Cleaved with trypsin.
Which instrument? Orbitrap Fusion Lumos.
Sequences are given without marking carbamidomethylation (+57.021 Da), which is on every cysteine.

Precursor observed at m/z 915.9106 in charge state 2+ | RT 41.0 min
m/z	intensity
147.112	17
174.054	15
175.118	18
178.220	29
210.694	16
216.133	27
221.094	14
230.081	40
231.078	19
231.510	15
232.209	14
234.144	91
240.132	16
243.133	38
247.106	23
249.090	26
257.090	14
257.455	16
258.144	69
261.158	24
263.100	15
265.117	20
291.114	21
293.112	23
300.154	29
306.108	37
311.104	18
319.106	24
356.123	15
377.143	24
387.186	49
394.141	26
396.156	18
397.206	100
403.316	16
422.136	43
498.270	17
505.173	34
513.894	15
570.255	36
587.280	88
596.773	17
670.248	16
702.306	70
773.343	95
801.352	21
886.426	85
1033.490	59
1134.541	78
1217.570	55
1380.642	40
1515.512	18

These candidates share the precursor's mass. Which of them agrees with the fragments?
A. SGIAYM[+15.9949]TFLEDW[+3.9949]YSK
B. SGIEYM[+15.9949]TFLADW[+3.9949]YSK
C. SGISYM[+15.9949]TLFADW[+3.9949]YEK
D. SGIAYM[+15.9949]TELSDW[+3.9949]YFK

B, sequence SGIEYM[+15.9949]TFLADW[+3.9949]YSK. Matches (b and y ions) = 7 for A, 11 for B, 2 for C and 3 for D.

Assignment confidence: 0.90
Assigned peaks:
y1	147.11
y2-H2O	216.13
int(M[+15.9949]T-CO)	221.09
int(M[+15.9949]T-H2O)	231.08
y2	234.14
b3-H2O	240.13
int(IE)	243.13
int(M[+15.9949]T)	249.09
b3	258.14
int(FL)	261.16
int(EY-CO)	265.12
int(EY)	293.11
int(GIE)	300.15
int(DW[+3.9949])	306.11
int(YM[+15.9949])	311.10
int(ADW[+3.9949])	377.14
b4	387.19
int(M[+15.9949]TF)	396.16
y3	397.21
y4-NH3	570.26
y4	587.28
y5	702.31
y6	773.34
y7	886.43
y8	1033.49
y9	1134.54
y10-CH4SO	1217.57
y11-CH4SO	1380.64